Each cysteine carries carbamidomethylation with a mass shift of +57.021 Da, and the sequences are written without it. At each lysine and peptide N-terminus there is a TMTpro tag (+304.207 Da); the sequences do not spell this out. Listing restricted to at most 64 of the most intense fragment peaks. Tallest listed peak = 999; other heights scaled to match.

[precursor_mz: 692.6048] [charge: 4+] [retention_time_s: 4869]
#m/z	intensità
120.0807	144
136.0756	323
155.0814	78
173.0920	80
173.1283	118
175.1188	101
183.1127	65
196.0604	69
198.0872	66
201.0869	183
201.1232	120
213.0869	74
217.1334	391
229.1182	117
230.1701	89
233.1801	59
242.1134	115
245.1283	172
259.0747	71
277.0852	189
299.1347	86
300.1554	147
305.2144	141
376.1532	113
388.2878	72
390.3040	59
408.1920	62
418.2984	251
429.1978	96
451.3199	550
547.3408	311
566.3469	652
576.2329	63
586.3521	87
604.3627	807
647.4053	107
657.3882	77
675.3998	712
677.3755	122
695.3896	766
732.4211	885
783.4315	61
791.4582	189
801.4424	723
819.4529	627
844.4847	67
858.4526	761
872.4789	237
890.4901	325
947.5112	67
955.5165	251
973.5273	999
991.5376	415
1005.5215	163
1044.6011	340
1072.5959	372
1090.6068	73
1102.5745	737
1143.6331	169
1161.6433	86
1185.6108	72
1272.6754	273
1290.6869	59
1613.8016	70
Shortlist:
#1 LEGAGSATVAEVEM[Oxidation]PFYEDK: 0.99
Modifications: oxidation on M14 | Elemental formula: C110[13C]14H193N23[15N]4O41S | Monoisotopic mass: 2766.3919 Da | Mass error: -0.7 ppm | Bond coverage: 17 of 19 | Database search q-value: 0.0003 | Protein's organism: Rattus norvegicus
Peak assignments:
120.0807: immonium F
136.0756: immonium Y
155.0814: int. AT-H2O
173.0920: int. AT
173.1283: int. TV-CO
183.1127: int. TV-H2O
201.0869: int. AE
201.1232: int. TV
217.1334: int. PF-CO
229.1182: int. EV
245.1283: int. PF
259.0747: int. EM[Oxidation]-H2O
277.0852: int. EM[Oxidation]
300.1554: int. VAE
305.2144: intact tag
376.1532: int. VEM[Oxidation]
390.3040: a1
408.1920: int. PFY
418.2984: b1
429.1978: int. AEVE
451.3199: y1
547.3408: b2
566.3469: y2
586.3521: b3-H2O
604.3627: b3
647.4053: a4
657.3882: b4-H2O
675.3998: b4
677.3755: y3-H2O
695.3896: y3
732.4211: b5
791.4582: a6
801.4424: b6-H2O
819.4529: b6
858.4526: y4
872.4789: b7-H2O
890.4901: b7
973.5273: b8-H2O
991.5376: b8
1005.5215: y5
1072.5959: b9-H2O
1090.6068: b9
1102.5745: y6
1143.6331: b10-H2O
1161.6433: b10
1185.6108: y7-CH4SO
1272.6754: b11-H2O
1290.6869: b11
1613.8016: y11-CH4SO

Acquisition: The sample was taken from Rattus norvegicus. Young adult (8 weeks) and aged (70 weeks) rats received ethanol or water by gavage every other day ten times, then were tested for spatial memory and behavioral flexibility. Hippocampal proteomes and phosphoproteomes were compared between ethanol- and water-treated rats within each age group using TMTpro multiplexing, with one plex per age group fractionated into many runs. Digestion was done with trypsin. Measured on Q Exactive HF.